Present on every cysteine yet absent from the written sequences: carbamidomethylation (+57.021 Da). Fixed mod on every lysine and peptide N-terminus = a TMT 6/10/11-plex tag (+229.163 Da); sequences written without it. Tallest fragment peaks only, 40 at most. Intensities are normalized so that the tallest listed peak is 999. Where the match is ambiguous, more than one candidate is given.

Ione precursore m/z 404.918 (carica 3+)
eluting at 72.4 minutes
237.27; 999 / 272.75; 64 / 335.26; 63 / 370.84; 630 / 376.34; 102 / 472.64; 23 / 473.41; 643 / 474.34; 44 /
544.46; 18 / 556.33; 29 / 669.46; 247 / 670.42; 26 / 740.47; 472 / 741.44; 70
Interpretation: DQVPAPK
Reliability: 95%
Theoretical neutral mass: 1211.7280 Da; Matched intensity: 96%; Bond coverage: 3 of 6; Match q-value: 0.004; From protein: Serine/threonine-protein kinase RIO3 (RIOK3, O14730); Position in protein: 365-371; Taxon: Homo sapiens; Observed mass: 1211.732 Da; Peptide ends: one end was not made by the enzyme
Peak annotations: 237.27 = y2(2+) or b2(2+) | 272.75 = y3(2+) | 335.26 = b4(2+) | 370.84 = y5(2+) or b5(2+) | 376.34 = y1 | 473.41 = y2 | 474.34 = y2 iso1 | 669.46 = b4 | 670.42 = b4 iso1 | 740.47 = b5 or y5

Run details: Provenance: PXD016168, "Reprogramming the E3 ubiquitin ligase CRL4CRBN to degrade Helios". Species of origin: Homo sapiens. Recorded for this sample: run type: fraction series; strain: Jurkat; material: cells; health: T-cell acute lymphoblastic leukemia cell line; time: 4 hours; tmt channels: vehicle (DMSO) x3, ALV1 1 µM, ALV2 1 µM; fraction: 15. The proteins underwent trypsin digestion. The measurements used Orbitrap Fusion Lumos as the mass spectrometer and CID for fragmentation. Low-resolution MS/MS; allow 0.5 m/z on fragment masses.